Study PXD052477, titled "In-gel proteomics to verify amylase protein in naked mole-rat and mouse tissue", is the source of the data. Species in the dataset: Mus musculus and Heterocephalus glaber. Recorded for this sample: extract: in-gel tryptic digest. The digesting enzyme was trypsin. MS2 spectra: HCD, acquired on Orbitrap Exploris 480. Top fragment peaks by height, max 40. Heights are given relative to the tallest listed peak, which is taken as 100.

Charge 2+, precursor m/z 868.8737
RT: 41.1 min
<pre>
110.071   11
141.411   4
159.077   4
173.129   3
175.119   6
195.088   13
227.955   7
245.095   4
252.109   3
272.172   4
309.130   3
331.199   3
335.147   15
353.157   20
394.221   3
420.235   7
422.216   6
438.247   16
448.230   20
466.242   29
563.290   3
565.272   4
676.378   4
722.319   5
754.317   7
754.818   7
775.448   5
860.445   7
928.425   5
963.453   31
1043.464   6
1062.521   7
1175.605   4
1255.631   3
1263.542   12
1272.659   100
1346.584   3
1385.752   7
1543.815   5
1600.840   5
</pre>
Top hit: SAAPM(ox)GYDFW(diox)YQPR
Certainty: 0.40
Competing matches: none of these, probability 0.60
Identified fragments: y1 at 175.119; y2 at 272.172; y4 at 563.290; y6 at 928.425; y7 at 1043.464; y9 at 1263.542; y11^2 at 754.317; b2 at 159.077; y10-CH4SO at 1346.584; y11-CH4SO^2 at 722.319; y11^2 13C at 754.818